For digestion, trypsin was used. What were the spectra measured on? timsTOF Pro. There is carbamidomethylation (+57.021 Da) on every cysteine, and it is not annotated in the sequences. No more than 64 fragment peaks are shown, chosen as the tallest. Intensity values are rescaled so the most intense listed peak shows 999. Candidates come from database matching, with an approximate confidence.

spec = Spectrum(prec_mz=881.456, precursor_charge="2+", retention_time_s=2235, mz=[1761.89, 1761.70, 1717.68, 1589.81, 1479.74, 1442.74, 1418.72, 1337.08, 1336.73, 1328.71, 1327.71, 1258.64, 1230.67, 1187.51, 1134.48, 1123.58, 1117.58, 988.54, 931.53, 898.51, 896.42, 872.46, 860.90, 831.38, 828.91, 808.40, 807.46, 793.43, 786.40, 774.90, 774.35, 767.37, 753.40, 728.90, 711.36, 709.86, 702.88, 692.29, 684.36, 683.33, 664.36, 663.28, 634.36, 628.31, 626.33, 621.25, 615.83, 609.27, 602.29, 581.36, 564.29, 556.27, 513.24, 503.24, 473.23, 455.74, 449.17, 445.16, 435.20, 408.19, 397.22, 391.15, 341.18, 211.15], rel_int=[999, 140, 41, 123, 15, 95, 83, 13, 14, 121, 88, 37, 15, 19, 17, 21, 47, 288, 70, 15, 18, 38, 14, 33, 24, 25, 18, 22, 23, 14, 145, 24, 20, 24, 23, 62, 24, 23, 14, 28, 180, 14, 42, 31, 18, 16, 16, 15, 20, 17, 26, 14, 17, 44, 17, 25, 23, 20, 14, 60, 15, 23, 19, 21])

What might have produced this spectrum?
- ATFDPIEGPSIILCTK	0.99

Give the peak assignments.
1761.89 (precursor), 988.54 (y9), 664.36 (y12 2+), 774.35 (b7), 1589.81 (y14), 1328.71 (y12 13C), 1442.74 (y13), 1327.71 (y12), 931.53 (y8), 408.19 (y3), 1117.58 (y10), 634.36 (y5), 872.46 (precursor-H2O 2+), 831.38 (b8), 786.40 (y14-H2O 2+), 473.23 (internal FDPI), 615.83 (y11 2+), 1230.67 (y11), 1336.73 (b13-H2O)

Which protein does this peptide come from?
Mannose-6-phosphate isomerase (PDIGIT_LOCUS5715, A0A9W4UB60), residues 381 to 396.